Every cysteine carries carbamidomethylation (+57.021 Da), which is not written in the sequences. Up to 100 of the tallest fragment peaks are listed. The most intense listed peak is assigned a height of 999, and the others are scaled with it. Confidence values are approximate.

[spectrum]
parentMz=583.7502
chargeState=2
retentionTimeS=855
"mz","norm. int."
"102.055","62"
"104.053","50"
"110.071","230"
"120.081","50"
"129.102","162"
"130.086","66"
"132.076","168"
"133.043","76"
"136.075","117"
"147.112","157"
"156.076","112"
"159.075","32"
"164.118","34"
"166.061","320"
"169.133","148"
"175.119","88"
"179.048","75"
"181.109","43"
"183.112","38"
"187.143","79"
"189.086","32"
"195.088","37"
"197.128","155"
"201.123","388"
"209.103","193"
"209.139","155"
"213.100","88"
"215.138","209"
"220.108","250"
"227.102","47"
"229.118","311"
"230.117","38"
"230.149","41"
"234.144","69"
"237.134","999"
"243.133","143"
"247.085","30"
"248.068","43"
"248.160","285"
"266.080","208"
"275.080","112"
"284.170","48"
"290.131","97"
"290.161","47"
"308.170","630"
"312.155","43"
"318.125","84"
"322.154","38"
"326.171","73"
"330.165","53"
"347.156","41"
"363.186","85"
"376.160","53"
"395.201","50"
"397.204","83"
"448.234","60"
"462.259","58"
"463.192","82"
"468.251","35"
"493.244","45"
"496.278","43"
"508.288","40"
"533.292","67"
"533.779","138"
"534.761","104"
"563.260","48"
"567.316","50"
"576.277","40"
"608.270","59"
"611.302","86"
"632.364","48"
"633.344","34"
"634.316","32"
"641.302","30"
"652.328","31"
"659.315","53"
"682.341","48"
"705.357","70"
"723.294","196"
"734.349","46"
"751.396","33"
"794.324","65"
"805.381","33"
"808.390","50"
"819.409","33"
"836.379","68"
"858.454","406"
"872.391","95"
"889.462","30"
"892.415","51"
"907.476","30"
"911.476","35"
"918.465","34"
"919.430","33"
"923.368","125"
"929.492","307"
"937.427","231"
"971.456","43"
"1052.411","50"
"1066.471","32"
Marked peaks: 156.076 [y1 +H]; 213.100 [y2 +G]; 376.160 [y3 +Y]; 463.192 [y4 +S]; 576.277 [y5 +L]; 734.349 [y7 +SA]; 805.381 [y8 +A]; 892.415 [y9 +S]; 275.080 [b2 +NC]; 195.088 [y2-H2O]; 247.085 [a2]; 110.071 [imm. H]; 133.043 [imm. C(cam)]; 136.075 [imm. Y]
Best candidate: NCSASALSYGH, probability 0.90
Mods: only the fixed ones | Formula: C47H71N15O18S | Calculated mass: 1165.4822 Da | Explained intensity: 10% | Backbone bonds with an ion: 8 of 10 | Neutral mass: 1165.486 Da | Peptide ends: one end was not made by the enzyme | Order not shown by the fragments: N1-C2, S5-A6

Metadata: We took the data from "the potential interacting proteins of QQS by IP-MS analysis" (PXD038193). The origin of the sample is Arabidopsis thaliana. The sample: material: anthers; time: flower stage 12-15; genotype: QQS overexpression (35S:QQS-Flag); extract: anti-FLAG immunoprecipitation. Digested with trypsin. Run on LTQ, fragmented with HCD.